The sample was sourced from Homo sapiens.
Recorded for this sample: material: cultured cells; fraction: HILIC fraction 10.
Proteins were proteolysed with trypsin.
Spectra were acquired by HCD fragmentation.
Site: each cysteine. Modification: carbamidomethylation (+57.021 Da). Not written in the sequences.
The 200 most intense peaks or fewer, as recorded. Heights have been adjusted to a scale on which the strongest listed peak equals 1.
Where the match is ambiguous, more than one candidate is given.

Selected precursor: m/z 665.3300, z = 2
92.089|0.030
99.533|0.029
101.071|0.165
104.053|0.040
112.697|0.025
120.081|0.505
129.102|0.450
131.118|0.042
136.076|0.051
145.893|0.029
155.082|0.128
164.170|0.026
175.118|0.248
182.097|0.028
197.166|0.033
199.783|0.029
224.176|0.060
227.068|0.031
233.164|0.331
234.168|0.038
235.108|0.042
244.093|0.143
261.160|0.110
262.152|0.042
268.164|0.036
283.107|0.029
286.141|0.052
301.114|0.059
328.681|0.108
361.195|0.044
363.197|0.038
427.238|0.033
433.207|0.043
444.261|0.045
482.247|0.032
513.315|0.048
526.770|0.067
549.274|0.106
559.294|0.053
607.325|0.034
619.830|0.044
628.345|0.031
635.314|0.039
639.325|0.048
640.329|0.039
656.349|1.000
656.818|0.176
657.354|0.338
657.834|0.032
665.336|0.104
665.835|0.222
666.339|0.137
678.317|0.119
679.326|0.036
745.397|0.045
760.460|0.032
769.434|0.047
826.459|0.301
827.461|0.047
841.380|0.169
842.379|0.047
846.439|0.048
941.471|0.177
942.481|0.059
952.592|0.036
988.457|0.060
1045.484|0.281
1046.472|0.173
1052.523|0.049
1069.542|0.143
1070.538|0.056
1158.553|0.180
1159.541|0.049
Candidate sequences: {"(carb)-KLGFYEWTSR": "99%"}
Modified residues: carbamylation on the N-terminus; Formula: C62H88N16O17; Matched intensity: 24%; Backbone bonds with an ion: 8 of 9; Precursor neutral mass: 1328.645 Da; Order taken from the database: L2-G3
Fragment matches: {"175.118": "y(1)", "262.152": "y(2)", "363.197": "y(3)", "549.274": "y(4)", "678.317": "y(5)", "841.380": "y(6)", "988.457": "y(7)", "1158.553": "y(9)", "268.164": "b(2)-NH3", "635.314": "b(5)-NH3", "656.818": "parent-NH3++", "120.081": "Imm-F", "136.076": "Imm-Y", "679.326": "y(5) M+1", "842.379": "y(6) M+1"}